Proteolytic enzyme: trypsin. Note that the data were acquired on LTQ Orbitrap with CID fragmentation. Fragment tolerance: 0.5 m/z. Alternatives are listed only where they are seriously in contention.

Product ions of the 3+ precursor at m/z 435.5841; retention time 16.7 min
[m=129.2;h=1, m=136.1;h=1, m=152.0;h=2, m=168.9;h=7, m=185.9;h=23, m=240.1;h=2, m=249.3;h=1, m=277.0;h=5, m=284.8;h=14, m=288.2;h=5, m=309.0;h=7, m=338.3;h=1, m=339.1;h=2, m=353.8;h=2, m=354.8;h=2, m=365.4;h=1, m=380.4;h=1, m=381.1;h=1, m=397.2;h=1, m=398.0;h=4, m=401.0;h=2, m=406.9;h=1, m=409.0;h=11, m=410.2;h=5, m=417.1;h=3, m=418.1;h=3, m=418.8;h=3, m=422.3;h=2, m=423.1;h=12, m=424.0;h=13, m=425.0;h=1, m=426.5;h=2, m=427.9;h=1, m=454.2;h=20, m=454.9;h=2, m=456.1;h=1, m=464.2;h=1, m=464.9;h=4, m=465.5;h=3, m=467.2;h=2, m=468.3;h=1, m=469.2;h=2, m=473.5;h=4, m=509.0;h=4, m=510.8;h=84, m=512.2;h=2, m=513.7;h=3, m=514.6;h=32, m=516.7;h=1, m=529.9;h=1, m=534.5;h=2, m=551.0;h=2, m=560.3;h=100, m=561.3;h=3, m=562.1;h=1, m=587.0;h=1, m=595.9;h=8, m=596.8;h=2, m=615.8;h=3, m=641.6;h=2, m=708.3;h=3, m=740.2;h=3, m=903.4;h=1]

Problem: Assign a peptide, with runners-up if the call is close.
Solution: RKLTPLEEYR
Chance of being right: 0.90

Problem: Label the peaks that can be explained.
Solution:
b2	284.8
b3	398.0
y7(2+)	454.2
y8(2+)	510.8
y4	595.9
y4+i	596.8